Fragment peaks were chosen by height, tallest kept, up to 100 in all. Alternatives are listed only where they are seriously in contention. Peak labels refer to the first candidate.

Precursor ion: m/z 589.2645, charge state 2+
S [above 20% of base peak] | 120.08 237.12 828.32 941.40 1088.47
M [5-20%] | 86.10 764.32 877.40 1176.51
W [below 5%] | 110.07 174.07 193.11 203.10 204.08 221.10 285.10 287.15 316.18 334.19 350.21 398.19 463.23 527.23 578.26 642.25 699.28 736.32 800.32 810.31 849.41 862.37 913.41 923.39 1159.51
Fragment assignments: y_2 +FA (237.12); y_3 +I (350.21); b_2 +HM(+15.99) (285.10); b_3 +I (398.19); b_4 +E (527.23); b_5 +D (642.25); b_6 +G (699.28); b_7 +E (828.32); b_8 +I (941.40); b_9 +F (1088.47); b_2-CH4SO (221.10); b_3-CH4SO (334.19); b_4-CH4SO (463.23); b_5-CH4SO (578.26); b_7-CH4SO (764.32); b_7-H2O (810.31); b_8-CH4SO (877.40); b_8-H2O (923.39); a_7 (800.32); a_8 (913.41); Imm-L/I (86.10); Imm-H (110.07); Imm-F (120.08)
Potential peptides:
  HM(+15.99)IEDGEIFA, probability 99%
Elemental formula: C51H76N12O18S
Intensity explained: 92%
Backbone bonds with an ion: 8 of 9
From protein: COP9 signalosome complex subunit 3 (COPS3, Q9UNS2)
Location: 340-349
Protein's organism: Homo sapiens
Order taken from the database: H1-M2

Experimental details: Derived from Homo sapiens. Recorded for this sample: run type: fraction series; strain: SK-N-MC expressing HLA-A*02:01; material: cells; health: Ewing sarcoma; treatment: untreated; extract: HLA class I peptides (bb7.2 immunoprecipitation); fraction: 1. The peptides under study were measured in the absence of a protease digestion step. Measurements were performed with Orbitrap Fusion as the instrument.